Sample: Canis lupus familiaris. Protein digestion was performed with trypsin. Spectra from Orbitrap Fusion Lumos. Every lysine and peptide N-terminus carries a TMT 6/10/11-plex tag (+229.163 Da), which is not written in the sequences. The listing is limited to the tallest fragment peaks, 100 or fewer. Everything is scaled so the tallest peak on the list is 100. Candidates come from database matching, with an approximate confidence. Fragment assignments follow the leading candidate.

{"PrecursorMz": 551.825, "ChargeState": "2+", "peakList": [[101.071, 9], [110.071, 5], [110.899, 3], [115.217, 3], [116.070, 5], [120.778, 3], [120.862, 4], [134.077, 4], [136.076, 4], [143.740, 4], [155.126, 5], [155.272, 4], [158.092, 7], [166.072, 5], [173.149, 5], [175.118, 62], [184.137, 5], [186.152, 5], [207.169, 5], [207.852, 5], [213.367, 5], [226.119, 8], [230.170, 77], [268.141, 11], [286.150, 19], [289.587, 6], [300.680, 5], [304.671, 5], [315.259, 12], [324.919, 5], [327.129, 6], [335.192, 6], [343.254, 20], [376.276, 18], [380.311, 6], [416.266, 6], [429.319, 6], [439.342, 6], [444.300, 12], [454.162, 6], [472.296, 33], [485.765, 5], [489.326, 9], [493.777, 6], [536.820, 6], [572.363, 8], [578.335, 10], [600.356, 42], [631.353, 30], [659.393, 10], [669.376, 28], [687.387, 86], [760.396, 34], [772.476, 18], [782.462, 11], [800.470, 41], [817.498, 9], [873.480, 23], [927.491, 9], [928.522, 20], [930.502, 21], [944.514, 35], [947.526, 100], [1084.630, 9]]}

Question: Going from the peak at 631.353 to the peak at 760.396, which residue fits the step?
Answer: The distance between the peaks is 129.043, which fits the residue mass of glutamate (E), 129.043.

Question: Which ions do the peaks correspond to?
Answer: 101.07 [imm. Q]; 158.09 [y1-NH3]; 175.12 [y1]; 230.17 [cleaved tag]; 286.15 [y2-NH3]; 315.26 [a1]; 343.25 [b1]; 416.27 [y3]; 444.30 [a2]; 472.30 [b2]; 572.36 [a3]; 600.36 [b3]; 631.35 [y5]; 659.39 [a4]; 669.38 [b4-H2O]; 687.39 [b4]; 760.40 [y6]; 772.48 [a5]; 782.46 [b5-H2O]; 800.47 [b5]; 928.52 [b6]

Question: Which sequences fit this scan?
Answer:
1. LEQSLQR (99%)

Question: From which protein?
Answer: Periplakin (PPL, A0A8I3P0I4), residues 625 to 631; it is shared, with other genes numbering 5.

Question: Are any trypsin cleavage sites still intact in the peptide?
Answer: Missed cleavages: none.

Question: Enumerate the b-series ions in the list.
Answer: b1, b2, b3, b4, b5 and b6.

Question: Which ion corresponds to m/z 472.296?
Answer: The peak at m/z 472.296 belongs to b2, i.e. the first 2 residues (LE), charge 1+.